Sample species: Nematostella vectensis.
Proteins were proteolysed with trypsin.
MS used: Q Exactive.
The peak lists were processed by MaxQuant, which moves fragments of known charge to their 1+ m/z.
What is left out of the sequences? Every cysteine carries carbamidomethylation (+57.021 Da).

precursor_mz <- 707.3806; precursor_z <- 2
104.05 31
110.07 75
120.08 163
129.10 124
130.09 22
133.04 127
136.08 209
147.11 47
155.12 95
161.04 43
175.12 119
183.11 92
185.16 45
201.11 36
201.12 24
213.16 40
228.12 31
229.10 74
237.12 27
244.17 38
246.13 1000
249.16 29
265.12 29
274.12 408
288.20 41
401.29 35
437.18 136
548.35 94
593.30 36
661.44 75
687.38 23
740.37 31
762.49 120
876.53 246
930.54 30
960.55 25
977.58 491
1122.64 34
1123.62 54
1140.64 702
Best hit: CLYTNTLFLLR
Match confidence: high
Next best: none close
Modified residues: only the fixed ones
Calculated mass: 1412.7486 Da
Matched intensity: 80%
Bonds covered: 9 of 10
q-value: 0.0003
Measured neutral mass: 1412.747 Da
Fragment ions:
mz,ion
175.12,y1 +R
288.20,y2 +L
401.29,y3 +L
548.35,y4 +F
661.44,y5 +L
762.49,y6 +T
876.53,y7 +N
977.58,y8 +T
1140.64,y9 +Y
274.12,b2 +CL
437.18,b3 +Y
960.55,y8-17
1122.64,y9-18
133.04,a1
246.13,a2
237.12,int YT-28
265.12,int YT
120.08,imm F
136.08,imm Y